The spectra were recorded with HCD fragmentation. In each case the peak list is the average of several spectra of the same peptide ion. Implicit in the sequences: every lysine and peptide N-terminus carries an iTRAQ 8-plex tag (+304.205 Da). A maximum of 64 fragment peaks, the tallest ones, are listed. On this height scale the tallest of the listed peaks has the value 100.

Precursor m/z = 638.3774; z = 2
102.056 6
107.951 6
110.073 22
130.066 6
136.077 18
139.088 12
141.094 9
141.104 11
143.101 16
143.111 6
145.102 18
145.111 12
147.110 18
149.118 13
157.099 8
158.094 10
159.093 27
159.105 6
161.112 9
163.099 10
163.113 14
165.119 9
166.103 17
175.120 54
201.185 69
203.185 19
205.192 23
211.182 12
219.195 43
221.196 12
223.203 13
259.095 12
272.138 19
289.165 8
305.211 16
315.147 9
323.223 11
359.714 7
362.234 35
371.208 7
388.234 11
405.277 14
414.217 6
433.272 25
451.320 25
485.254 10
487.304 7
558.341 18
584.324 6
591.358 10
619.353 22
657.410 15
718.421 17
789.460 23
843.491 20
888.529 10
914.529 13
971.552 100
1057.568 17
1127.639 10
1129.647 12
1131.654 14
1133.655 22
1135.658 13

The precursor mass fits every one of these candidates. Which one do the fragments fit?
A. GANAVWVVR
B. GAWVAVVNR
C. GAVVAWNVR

Option B: GAWVAVVNR. For the b and y ions, the match counts are 5 for A, 14 for B and 7 for C.

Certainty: very high
Peaks accounted for: 175.120 is y1, 289.165 is y2, 388.234 is y3, 487.304 is y4, 558.341 is y5, 657.410 is y6, 843.491 is y7, 914.529 is y8, 362.234 is b1, 433.272 is b2, 619.353 is b3, 718.421 is b4, 789.460 is b5, 888.529 is b6, 158.094 is y1-17, 272.138 is y2-17, 371.208 is y3-17, 405.277 is a2, 591.358 is a3, 159.093 is imm(W), 305.211 is tag ion